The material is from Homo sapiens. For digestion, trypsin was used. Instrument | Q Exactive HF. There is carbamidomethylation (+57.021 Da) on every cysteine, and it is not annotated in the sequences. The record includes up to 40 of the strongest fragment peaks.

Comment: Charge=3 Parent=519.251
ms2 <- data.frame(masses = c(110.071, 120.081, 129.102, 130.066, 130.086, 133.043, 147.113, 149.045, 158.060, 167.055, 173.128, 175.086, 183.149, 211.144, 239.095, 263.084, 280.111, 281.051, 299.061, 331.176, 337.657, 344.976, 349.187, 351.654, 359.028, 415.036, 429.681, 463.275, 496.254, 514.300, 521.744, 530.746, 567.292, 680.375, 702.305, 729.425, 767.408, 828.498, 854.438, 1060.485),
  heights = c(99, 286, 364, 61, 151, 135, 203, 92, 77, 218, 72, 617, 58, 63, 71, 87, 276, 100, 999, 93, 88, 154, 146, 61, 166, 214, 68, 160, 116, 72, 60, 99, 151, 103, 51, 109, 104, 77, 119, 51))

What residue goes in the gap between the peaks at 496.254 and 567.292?
The spacing of 71.038 matches alanine (A), whose residue mass is 71.037.

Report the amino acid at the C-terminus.
Lysine, symbol K.

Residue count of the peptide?
A total of 12 residues.

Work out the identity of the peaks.
129.102 (y1-H2O); 120.081 (Imm-F); 280.111 (a2); 147.113 (y1); 567.292 (y4); 130.086 (y1-NH3); 349.187 (y2); 133.043 (a1); 854.438 (y7); 496.254 (y3); 767.408 (y6); 680.375 (y5); 110.071 (Imm-H); 530.746 (b9(2+)); 331.176 (y2-H2O); 429.681 (b7-H2O(2+)); 351.654 (b5(2+)); 521.744 (b9-H2O(2+)); 702.305 (b5); 1060.485 (b9)

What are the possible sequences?
CFKEHSSLAFW(ox)K (confidence 90%)

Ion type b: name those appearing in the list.
b5 and b9.

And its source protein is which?
Beta-2-glycoprotein 1 (APOH, P02749), residues 325 to 336.